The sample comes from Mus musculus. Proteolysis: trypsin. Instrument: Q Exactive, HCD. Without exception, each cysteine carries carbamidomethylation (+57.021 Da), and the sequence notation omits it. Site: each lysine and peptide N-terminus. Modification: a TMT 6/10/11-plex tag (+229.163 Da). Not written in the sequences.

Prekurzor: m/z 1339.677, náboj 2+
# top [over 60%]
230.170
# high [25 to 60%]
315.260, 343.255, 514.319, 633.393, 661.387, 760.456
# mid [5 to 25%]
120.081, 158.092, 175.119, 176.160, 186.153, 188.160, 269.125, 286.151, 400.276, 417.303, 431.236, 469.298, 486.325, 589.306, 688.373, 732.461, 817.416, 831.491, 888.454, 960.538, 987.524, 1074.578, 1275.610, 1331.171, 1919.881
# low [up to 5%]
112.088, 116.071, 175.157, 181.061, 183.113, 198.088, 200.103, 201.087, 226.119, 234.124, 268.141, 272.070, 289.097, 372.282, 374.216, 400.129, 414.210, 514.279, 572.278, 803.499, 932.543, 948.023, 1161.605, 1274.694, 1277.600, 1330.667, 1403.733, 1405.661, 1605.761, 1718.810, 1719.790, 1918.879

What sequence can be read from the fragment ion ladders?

The 2+ precursor ion, m/z 1339.677, has neutral mass 2677.339 Da.

Reading from the C-terminal end, the y series starts at water plus a proton (19.018):
y1 175.119: +156.101 = R
y3 374.216: +199.097 = tentatively A + Q, order unknown
y4 431.236: +57.020 = G
y6 589.306: +158.070 = tentatively A + S, or G + T, order unknown
y7 688.373: +99.067 = V
y8 817.416: +129.043 = E
y9 888.454: +71.038 = A
y10 987.524: +99.070 = V
y12 1275.610: +288.086 = tentatively C(+57.02) + Q, order unknown
y? 1718.810: +443.200 = unidentified residues
y? 1918.879: +200.069 = tentatively A + E, order unknown
Step from the final y ion to the whole peptide (MH+): 759.47 = unidentified residues

b series read N-terminus first; origin at a proton (1.007):
b1 343.255: +342.248 = L/I with the terminal +229.16
b2 400.276: +57.021 = G
b3 514.319: +114.043 = N
b4 661.387: +147.068 = F
b5 760.456: +99.069 = V
b6 831.491: +71.035 = A
b7 960.538: +129.047 = E
b8 1074.578: +114.040 = N
b9 1161.605: +87.027 = S
b10 1274.694: +113.089 = L/I
b11 1403.733: +129.039 = E

Together the steps give LGNFVAENSLE<gap 288.086>VAEV<gap 158.070>G<gap 199.097>R, with each open stretch written as its mass. Mass does not tell L from I, so L stands for either.

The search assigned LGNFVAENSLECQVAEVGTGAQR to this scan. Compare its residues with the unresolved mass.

C(cam)Q accounts for the 288.086 gap (calc. 288.089).
GT accounts for the 158.070 gap (calc. 158.069).
AQ accounts for the 199.097 gap (calc. 199.096).
Total: 2677.333 Da calculated, 2677.339 Da from the precursor.

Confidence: 0.99
Fragment matches:
112.088,imm. R-NH3
120.081,imm. F
158.092,y1-NH3
175.119,y1
200.103,int AQ
201.087,int AE
230.170,tag ion
286.151,y2-NH3
289.097,int CQ
315.260,a1
343.255,b1
372.282,a2
374.216,y3
400.276,b2
414.210,y4-NH3
431.236,y4
486.325,a3
514.319,b3
572.278,y6-NH3
589.306,y6
633.393,a4
661.387,b4
688.373,y7
732.461,a5
760.456,b5
803.499,a6
817.416,y8
831.491,b6
888.454,y9
932.543,a7
960.538,b7
987.524,y10
1074.578,b8
1161.605,b9
1274.694,b10
1275.610,y12
1330.667,parent-H2O^2
1331.171,parent-NH3^2
1403.733,b11
1718.810,y16
1918.879,y18
1919.881,y18 iso1